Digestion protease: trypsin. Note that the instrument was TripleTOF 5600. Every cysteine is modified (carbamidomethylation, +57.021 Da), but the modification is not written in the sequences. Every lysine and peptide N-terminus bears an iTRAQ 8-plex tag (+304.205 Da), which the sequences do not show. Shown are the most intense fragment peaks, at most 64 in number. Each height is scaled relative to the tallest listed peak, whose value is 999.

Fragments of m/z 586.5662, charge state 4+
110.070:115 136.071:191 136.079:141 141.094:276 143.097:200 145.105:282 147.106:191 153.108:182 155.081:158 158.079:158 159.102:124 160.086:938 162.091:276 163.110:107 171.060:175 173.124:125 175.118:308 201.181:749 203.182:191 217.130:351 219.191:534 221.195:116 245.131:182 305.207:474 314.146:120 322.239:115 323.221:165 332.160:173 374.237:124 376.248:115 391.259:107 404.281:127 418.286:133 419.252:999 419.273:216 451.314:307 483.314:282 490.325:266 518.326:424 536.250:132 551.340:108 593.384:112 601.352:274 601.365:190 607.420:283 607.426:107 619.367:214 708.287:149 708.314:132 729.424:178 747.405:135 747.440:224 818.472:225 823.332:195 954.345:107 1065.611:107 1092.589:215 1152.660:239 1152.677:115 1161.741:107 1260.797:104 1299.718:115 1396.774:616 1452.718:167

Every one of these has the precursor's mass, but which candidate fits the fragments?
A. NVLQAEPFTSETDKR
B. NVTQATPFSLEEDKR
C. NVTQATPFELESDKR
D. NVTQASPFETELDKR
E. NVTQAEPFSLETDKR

The answer is E, NVTQAEPFSLETDKR.

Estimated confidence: highly likely, 90%
Ion assignments:
175.118	y1
332.160	int PFS
391.259	a1
419.252	b1
490.325	a2
518.326	b2
601.365	b3-H2O
607.420	y2
619.367	b3
729.424	b4-H2O
747.440	b4
818.472	b5
1065.611	y6
1152.660	y7
1299.718	y8
1396.774	y9